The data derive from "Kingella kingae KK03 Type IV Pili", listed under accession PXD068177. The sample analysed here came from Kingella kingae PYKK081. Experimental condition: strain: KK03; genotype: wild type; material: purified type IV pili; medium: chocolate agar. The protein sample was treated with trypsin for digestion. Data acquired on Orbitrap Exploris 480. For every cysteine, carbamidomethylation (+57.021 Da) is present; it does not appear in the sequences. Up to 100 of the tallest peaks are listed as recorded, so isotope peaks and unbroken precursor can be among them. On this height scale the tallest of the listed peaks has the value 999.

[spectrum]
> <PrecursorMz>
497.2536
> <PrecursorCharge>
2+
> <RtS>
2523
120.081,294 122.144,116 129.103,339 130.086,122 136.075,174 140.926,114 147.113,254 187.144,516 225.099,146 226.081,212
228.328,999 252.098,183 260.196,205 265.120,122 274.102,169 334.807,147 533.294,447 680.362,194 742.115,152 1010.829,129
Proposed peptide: QNAFSGELK - 99%
Precursor error: -0.1 ppm; Bonds covered: 4 of 8; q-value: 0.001; Protein: Outer membrane cobalamin receptor protein (NCTC10529_01356, A0AAX2J408); Protein's organism: Kingella kingae; Residues the ladder does not order: Q1-A3, S5-E7
Peaks accounted for:
  120.08 immonium F
  129.10 y1-18
  130.09 y1-17
  147.11 y1
  225.10 b2-18
  226.08 b2-17
  260.20 y2
  274.10 internal-SGE
  533.29 y5
  680.36 y6